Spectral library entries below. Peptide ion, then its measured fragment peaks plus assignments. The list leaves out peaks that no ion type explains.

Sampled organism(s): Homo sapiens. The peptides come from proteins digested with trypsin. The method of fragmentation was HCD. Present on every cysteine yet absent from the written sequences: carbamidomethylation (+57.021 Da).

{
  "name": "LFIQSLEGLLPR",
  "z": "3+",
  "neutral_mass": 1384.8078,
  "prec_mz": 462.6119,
  "moz": [102.0557, 120.0812, 175.1194, 233.1652, 255.1454, 261.1598, 272.1729, 311.1715, 329.1845, 374.2453, 385.2559, 389.2215, 498.3379, 502.3040, 555.3617, 561.3375, 571.3242, 589.3375, 666.3906, 684.4045, 884.5145],
  "I": [20.1, 28.0, 21.0, 37.0, 21.3, 35.8, 66.5, 8.1, 5.6, 5.4, 57.0, 6.1, 7.5, 6.4, 100.0, 7.1, 13.7, 15.0, 18.7, 76.3, 14.0],
  "ann": ["imm. E", "imm. F", "y1", "a2", "y2-NH3", "b2", "y2", "internal-IQS-H2O", "internal-IQS", "b3", "y3", "internal-FIQ", "y4", "b4", "y5", "a5", "b5-H2O", "b5", "y6-H2O", "y6", "y8"]
}
Posterior probability: 0.99

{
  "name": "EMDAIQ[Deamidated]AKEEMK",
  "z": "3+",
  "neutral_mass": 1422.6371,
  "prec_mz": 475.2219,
  "moz": [129.1033, 130.0873, 147.1138, 157.1344, 159.0775, 185.1295, 187.0726, 215.1403, 233.0969, 243.0814, 243.1353, 247.0766, 278.1549, 300.1569, 358.1093, 368.1912, 389.1887, 407.1976, 423.7071, 429.1464, 429.2023, 432.7117, 458.2267, 489.2556, 518.2298, 524.7755, 536.2418, 573.2837, 582.2883, 664.3397, 735.3773, 846.4075, 864.4186, 977.5034],
  "I": [62.7, 24.9, 37.3, 24.1, 20.1, 7.6, 23.5, 11.1, 17.3, 39.3, 16.1, 7.6, 40.7, 15.7, 40.2, 19.9, 7.4, 8.0, 51.5, 16.6, 7.1, 13.4, 8.6, 48.1, 9.2, 35.7, 19.3, 8.6, 100.0, 24.3, 55.3, 19.5, 77.1, 15.3],
  "ann": ["y1-H2O", "y1-NH3", "y1", "internal-AI-CO", "internal-DA-CO", "internal-AI", "internal-DA", "internal-IQ[Deamidated]-CO", "a2", "b2-H2O", "internal-IQ[Deamidated]", "internal-MD", "y2", "internal-DAI", "b3-H2O", "y6²⁺", "y3-H2O", "y3", "y7-H2O²⁺", "b4-H2O", "internal-DAIQ[Deamidated]", "y7²⁺", "internal-Q[Deamidated]AKE", "y8²⁺", "y4-H2O", "y9²⁺", "y4", "y10-H2O²⁺", "y10²⁺", "y5", "y6", "y7-H2O", "y7", "y8"]
}
Posterior probability: 0.99